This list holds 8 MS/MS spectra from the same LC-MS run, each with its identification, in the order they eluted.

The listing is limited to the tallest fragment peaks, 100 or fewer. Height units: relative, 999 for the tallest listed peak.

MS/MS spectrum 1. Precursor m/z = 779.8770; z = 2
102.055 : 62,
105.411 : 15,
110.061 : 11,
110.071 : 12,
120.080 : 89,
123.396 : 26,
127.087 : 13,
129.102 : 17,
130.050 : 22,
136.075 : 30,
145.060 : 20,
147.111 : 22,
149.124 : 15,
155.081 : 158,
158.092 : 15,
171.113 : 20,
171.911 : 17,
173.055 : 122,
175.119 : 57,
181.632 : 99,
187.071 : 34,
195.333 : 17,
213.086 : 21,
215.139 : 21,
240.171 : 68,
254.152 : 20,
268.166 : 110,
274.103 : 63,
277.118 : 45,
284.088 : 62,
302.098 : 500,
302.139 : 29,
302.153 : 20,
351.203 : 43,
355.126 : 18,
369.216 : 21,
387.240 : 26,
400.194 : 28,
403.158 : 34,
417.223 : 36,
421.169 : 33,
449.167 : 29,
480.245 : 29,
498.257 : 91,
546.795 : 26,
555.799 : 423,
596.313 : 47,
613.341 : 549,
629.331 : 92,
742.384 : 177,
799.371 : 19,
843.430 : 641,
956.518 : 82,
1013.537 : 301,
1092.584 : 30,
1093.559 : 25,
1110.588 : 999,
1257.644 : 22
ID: DGEFPGITEPVNQR - 0.99
Explained peaks: 1110.588 (y10); 843.430 (y7); 613.341 (y5); 302.098 (b3); 555.799 (y10 2+); 1013.537 (y9); 742.384 (y6); 155.081 (internal PG); 173.055 (b2); 268.166 (internal PGI); 629.331 (y11 2+); 498.257 (internal PGITE); 120.080 (immonium F); 956.518 (y8); 274.103 (a3); 102.055 (immonium E); 284.088 (b3-H2O); 175.119 (y1); 596.313 (y5-NH3); 277.118 (internal EF); 417.223 (y3); 187.071 (internal GE); 421.169 (a4); 1092.584 (y10-H2O); 449.167 (b4); 400.194 (y3-NH3); 546.795 (y10-H2O 2+); 1093.559 (y10-NH3); 369.216 (internal PGIT); 215.139 (internal IT); 171.113 (internal GI); 145.060 (a2); 158.092 (y1-NH3); 127.087 (internal PG-CO)

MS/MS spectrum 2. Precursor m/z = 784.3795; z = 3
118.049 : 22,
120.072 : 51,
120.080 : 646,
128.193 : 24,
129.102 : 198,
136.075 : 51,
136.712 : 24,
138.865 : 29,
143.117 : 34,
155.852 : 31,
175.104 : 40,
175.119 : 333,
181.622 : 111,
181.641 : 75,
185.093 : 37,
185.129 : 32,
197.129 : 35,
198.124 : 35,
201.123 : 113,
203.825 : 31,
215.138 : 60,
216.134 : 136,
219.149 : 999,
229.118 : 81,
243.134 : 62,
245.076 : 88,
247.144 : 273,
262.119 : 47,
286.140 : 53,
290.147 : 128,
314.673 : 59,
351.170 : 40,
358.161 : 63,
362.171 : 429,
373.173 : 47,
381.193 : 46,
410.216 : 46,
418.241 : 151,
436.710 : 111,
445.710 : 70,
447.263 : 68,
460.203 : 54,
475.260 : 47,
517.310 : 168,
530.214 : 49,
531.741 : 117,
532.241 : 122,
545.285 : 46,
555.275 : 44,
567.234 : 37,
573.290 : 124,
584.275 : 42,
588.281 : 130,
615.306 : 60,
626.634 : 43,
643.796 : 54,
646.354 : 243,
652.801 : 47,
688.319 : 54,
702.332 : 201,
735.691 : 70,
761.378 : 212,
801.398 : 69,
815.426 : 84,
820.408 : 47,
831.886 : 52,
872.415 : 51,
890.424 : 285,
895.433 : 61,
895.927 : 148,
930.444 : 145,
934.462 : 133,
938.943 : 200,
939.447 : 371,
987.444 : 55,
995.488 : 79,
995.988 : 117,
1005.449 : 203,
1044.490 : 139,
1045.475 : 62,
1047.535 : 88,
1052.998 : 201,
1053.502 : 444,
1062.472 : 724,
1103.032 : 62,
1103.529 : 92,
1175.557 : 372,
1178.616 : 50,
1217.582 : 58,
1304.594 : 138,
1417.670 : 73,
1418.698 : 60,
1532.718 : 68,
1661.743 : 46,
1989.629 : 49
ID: FVDISKEDLELGDEDEVKDR - 0.99
Explained peaks: 219.149 (a2); 1062.472 (y9); 120.080 (immonium F); 1053.502 (y18 2+ iso1); 362.171 (b3); 1175.557 (y10); 939.447 (y16 2+ iso1); 175.119 (y1); 890.424 (y7); 247.144 (b2); 646.354 (y5); 761.378 (y6); 1005.449 (y8); 702.332 (y18 3+); 1052.998 (y18 2+); 938.943 (y16 2+); 517.310 (y4); 418.241 (y3); 1044.490 (y18-NH3 2+); 1304.594 (y11); 216.134 (internal SK); 934.462 (b8); 588.281 (y10 2+); 290.147 (y2); 532.241 (y9 2+ iso1); 995.988 (y17 2+ iso1); 531.741 (y9 2+); 201.123 (internal IS); 436.710 (y7-H2O 2+); 245.076 (internal ED); 1047.535 (b9); 229.118 (internal DI); 995.488 (y17 2+); 1417.670 (y12); 445.710 (y7 2+); 447.263 (a4); 1532.718 (y13); 358.161 (internal EDL); 243.134 (internal LE); 895.433 (y15 2+); 215.138 (internal LE-CO); 314.673 (y5-H2O 2+); 987.444 (y8-H2O); 643.796 (y11-H2O 2+); 460.203 (internal SKED); 286.140 (internal LGD); 872.415 (y7-H2O); 475.260 (b4); 652.801 (y11 2+); 373.173 (internal KED); 410.216 (b7 2+); 381.193 (y6 2+); 1661.743 (y14); 198.124 (internal SK-H2O)

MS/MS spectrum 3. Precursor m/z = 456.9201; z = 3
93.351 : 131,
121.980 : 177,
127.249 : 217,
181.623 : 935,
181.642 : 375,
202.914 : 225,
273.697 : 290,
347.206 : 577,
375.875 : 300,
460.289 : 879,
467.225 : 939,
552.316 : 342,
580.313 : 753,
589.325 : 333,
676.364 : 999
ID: HSLEILSELATR - 0.99
Explained peaks: 676.364 (y6); 467.225 (b4); 460.289 (y4); 580.313 (b5); 347.206 (y3); 552.316 (a5); 589.325 (y5)

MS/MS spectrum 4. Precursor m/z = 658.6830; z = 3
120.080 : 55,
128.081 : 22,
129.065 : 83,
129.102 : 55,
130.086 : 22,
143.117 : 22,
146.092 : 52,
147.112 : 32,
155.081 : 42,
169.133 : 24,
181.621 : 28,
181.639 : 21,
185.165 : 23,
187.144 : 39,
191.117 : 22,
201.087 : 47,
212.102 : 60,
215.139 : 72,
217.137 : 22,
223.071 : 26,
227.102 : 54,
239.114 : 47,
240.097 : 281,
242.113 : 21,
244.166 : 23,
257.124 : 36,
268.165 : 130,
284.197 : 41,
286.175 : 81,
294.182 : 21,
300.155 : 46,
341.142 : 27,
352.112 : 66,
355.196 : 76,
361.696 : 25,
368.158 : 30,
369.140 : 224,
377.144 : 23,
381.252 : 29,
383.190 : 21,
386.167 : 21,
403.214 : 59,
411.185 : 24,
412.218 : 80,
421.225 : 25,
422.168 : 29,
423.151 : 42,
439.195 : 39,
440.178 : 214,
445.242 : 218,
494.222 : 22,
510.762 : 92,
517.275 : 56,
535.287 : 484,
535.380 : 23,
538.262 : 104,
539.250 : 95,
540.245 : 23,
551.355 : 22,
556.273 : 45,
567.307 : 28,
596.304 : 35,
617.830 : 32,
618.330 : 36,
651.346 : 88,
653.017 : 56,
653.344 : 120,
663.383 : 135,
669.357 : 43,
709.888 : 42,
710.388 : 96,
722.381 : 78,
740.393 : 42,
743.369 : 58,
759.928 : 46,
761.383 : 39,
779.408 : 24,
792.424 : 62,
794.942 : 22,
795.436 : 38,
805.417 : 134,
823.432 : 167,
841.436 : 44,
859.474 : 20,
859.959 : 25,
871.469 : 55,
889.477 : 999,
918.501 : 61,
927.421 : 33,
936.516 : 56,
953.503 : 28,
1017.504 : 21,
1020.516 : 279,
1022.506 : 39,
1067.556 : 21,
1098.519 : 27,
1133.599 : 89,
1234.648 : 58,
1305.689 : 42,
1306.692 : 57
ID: QQEAVLATLMPEKPGSFK - 0.99
Explained peaks: 889.477 (y8); 535.287 (y5); 240.097 (b2-NH3); 1020.516 (y9); 369.140 (b3-NH3); 445.242 (y8 2+); 440.178 (b4-NH3); 823.432 (b8-H2O); 663.383 (y6); 268.165 (internal LAT-H2O); 653.344 (y12 2+); 538.262 (b5-H2O); 539.250 (b5-NH3); 510.762 (y9 2+); 1133.599 (y10); 651.346 (b6-H2O); 286.175 (internal LAT); 412.218 (internal EKPG); 722.381 (b7-H2O); 355.196 (internal PEK); 215.139 (internal TL); 792.424 (y7); 1234.648 (y11); 1306.692 (y12 iso1); 517.275 (y5-H2O); 936.516 (b9-H2O); 120.080 (immonium F); 871.469 (y8-H2O); 129.102 (y1-H2O); 227.102 (internal PE); 201.087 (internal EA); 239.114 (b2-H2O); 300.155 (internal EAV); 556.273 (b5); 841.436 (b8); 669.357 (b6); 709.888 (y13 2+); 1305.689 (y12); 155.081 (internal PG); 740.393 (b7); 284.197 (internal AVL); 187.144 (internal TL-CO); 439.195 (b4-H2O); 257.124 (b2); 618.330 (y11 2+ iso1); 596.304 (internal PEKPGS); 617.830 (y11 2+); 147.112 (y1); 368.158 (b3-H2O); 567.307 (y10 2+); 794.942 (y15 2+); 130.086 (y1-NH3); 294.182 (y2); 386.167 (b3); 1067.556 (b10-H2O); 242.113 (internal PGS)

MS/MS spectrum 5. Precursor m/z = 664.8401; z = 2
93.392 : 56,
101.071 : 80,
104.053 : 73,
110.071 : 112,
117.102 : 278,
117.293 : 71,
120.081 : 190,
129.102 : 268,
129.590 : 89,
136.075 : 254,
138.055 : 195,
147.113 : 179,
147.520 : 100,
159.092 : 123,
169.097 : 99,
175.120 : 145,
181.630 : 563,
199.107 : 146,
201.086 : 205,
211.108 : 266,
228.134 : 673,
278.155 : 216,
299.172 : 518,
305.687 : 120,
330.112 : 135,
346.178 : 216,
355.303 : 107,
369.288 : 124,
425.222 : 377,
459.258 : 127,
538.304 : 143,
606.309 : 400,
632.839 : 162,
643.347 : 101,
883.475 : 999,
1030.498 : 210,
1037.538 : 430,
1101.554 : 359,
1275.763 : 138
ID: VQAM(+15.99)PTFIFMK - 0.99
Explained peaks: 883.475 (y7); 228.134 (b2); 299.172 (b3); 606.309 (y10-H2O 2+); 425.222 (y3); 1101.554 (y9); 129.102 (y1-H2O); 211.108 (b2-NH3); 346.178 (internal PTF); 278.155 (y2); 1030.498 (y8); 120.081 (immonium F); 147.113 (y1); 632.839 (precursor-CH4SO 2+); 199.107 (internal PT); 538.304 (y4); 459.258 (internal PTFI); 101.071 (immonium Q); 104.053 (immonium M)

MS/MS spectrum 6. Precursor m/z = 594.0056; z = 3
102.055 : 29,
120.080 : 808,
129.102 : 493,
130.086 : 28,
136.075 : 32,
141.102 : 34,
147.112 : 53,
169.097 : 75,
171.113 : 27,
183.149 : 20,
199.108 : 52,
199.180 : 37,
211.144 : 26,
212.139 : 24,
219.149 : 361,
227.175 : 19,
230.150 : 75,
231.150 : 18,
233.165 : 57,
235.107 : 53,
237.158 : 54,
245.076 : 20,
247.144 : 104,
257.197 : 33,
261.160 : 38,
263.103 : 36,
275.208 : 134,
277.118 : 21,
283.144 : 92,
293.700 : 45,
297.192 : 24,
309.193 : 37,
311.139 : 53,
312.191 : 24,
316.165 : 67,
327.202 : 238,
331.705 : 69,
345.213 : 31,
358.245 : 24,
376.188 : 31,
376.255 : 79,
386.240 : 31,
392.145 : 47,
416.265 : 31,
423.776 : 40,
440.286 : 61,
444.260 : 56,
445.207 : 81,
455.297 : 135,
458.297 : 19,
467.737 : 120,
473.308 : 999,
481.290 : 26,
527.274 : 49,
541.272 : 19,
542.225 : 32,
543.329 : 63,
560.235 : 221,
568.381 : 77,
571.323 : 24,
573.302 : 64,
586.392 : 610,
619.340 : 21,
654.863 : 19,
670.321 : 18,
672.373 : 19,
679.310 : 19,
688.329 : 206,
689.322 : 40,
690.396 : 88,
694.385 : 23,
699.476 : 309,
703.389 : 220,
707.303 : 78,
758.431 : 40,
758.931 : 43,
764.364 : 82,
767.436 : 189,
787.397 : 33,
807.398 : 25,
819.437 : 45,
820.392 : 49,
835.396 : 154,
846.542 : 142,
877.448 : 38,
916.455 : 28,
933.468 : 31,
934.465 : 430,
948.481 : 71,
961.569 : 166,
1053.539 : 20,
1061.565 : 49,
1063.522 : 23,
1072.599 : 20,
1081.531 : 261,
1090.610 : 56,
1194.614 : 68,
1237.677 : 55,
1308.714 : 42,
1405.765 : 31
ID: FVKPAFEDFILPTKK - 0.99
Explained peaks: 473.308 (y4); 120.080 (immonium F); 586.392 (y5); 129.102 (y1-H2O); 934.465 (b8); 219.149 (a2); 699.476 (y6); 1081.531 (b9); 327.202 (internal PTK); 560.235 (internal PAFED); 703.389 (y12 2+); 767.436 (y13 2+); 961.569 (y8); 846.542 (y7); 455.297 (y4-H2O); 275.208 (y2); 467.737 (b8 2+); 247.144 (b2); 690.396 (b6); 445.207 (internal PAFE); 376.255 (y3); 707.303 (internal PAFEDF); 568.381 (y5-H2O); 169.097 (internal PA); 230.150 (internal TK); 1194.614 (b10); 316.165 (internal PAF); 543.329 (b5); 440.286 (internal LPTK); 233.165 (internal FI-CO); 1090.610 (y9); 444.260 (internal KPAF); 1237.677 (y10); 237.158 (y4 2+); 147.112 (y1); 235.107 (internal DF-CO); 199.108 (internal PT); 392.145 (internal FED); 819.437 (b7); 293.700 (y5 2+); 758.931 (y13-H2O 2+ iso1); 1308.714 (y11); 423.776 (y7 2+); 758.431 (y13-H2O 2+); 261.160 (internal FI); 199.180 (internal IL-CO); 309.193 (internal PTK-H2O); 263.103 (internal DF); 141.102 (internal PA-CO); 257.197 (y2-H2O); 1405.765 (y12); 376.188 (internal DFI); 102.055 (immonium E); 130.086 (y1-NH3); 916.455 (b8-H2O); 171.113 (internal PT-CO); 211.144 (internal LP); 481.290 (y8 2+); 297.192 (internal KPA); 212.139 (internal TK-H2O); 312.191 (internal LPT); 358.245 (y3-H2O); 1063.522 (b9-H2O); 694.385 (y12-H2O 2+); 277.118 (internal FE); 619.340 (y10 2+); 245.076 (internal ED); 183.149 (internal LP-CO); 1072.599 (y9-H2O); 1053.539 (a9); 227.175 (internal IL); 654.863 (y11 2+); 541.272 (b9 2+)

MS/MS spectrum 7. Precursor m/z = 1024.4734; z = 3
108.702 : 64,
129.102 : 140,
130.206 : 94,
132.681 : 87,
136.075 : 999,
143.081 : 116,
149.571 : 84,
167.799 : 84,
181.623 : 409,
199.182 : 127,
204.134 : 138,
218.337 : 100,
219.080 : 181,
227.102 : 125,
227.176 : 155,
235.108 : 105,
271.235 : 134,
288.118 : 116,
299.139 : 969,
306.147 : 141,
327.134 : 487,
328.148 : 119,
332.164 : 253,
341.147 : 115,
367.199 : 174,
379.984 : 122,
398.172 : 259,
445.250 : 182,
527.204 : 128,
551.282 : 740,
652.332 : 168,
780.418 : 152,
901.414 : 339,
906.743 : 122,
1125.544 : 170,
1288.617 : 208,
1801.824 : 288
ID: YYAAESMLILDPETGEYSEEKTPSYGK - 0.90
Explained peaks: 136.075 (immonium Y); 299.139 (a2); 551.282 (y5); 327.134 (b2); 901.414 (y16 2+); 1801.824 (y16); 398.172 (b3); 332.164 (internal SML); 1288.617 (y11); 445.250 (internal SMLI); 219.080 (internal SM); 367.199 (y3); 1125.544 (y10); 652.332 (y6); 227.176 (internal LI); 306.147 (internal YAA); 129.102 (y1-H2O); 204.134 (y2); 199.182 (internal LI-CO); 227.102 (internal PE); 288.118 (internal AES); 143.081 (internal AA); 235.108 (internal YA)

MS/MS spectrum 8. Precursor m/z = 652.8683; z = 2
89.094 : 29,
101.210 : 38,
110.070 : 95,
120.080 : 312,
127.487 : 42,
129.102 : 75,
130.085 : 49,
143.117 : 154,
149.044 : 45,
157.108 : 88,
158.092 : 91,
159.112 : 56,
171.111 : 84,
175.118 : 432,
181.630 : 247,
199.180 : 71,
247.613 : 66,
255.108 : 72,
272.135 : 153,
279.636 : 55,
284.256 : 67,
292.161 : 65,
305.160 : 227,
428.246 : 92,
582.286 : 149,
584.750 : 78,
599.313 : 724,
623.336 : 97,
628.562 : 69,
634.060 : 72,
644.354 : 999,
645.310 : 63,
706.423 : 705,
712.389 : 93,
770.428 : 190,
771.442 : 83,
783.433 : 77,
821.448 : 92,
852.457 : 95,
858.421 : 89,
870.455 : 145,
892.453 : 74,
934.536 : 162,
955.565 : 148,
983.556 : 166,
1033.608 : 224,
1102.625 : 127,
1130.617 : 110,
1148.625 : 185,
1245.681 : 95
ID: RDVLDIASIFR - 0.99
Explained peaks: 644.354 (precursor-NH3 2+); 599.313 (b5); 706.423 (y6); 175.118 (y1); 120.080 (immonium F); 305.160 (y2-NH3); 1033.608 (y9); 1148.625 (y10); 983.556 (b9); 934.536 (y8); 272.135 (b2); 582.286 (b5-NH3); 870.455 (b8); 1102.625 (a10); 1130.617 (b10); 852.457 (b8-H2O); 712.389 (b6); 821.448 (y7); 158.092 (y1-NH3); 157.108 (y1-H2O); 783.433 (b7); 255.108 (b2-NH3)

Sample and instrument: The material is from Arabidopsis thaliana. Digestion enzyme: trypsin. Measured on Orbitrap Fusion (HCD).